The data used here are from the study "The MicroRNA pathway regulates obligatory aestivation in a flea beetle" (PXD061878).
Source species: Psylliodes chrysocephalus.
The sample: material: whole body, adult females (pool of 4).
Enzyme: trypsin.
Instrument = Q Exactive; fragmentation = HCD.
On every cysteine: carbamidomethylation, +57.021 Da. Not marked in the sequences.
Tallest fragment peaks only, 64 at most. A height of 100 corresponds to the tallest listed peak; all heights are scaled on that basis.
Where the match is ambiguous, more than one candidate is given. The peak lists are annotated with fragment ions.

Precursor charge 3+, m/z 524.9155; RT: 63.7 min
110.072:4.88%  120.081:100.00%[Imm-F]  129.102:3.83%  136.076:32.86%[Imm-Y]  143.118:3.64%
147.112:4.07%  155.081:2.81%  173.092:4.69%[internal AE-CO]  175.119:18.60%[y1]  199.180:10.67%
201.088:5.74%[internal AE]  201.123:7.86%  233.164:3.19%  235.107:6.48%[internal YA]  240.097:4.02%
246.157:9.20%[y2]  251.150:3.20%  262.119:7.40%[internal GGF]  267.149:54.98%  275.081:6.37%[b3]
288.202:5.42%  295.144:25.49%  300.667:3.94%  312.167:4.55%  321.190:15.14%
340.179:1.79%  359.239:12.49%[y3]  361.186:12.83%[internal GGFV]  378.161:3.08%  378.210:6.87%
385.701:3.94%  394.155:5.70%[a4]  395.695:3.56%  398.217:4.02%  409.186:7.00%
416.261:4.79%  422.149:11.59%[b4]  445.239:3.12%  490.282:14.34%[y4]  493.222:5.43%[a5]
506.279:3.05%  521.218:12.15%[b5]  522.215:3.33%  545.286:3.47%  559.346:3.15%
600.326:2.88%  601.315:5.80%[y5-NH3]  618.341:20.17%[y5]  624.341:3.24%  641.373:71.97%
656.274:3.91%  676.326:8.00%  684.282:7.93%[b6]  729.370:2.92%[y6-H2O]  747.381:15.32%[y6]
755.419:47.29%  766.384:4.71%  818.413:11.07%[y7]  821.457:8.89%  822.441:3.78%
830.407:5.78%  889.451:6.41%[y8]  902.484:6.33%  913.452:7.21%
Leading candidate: CGGFVYAAEQMLAR
Probability: 0.99
Intensity explained: 47%
Bond coverage: 11 of 13
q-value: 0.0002
Protein: LIM zinc-binding domain-containing protein (PSYICH_LOCUS7590, A0A9P0CQ77)
Residues: 119-132
Precursor neutral mass: 1571.725 Da
Stretches of unproven order: C1-G3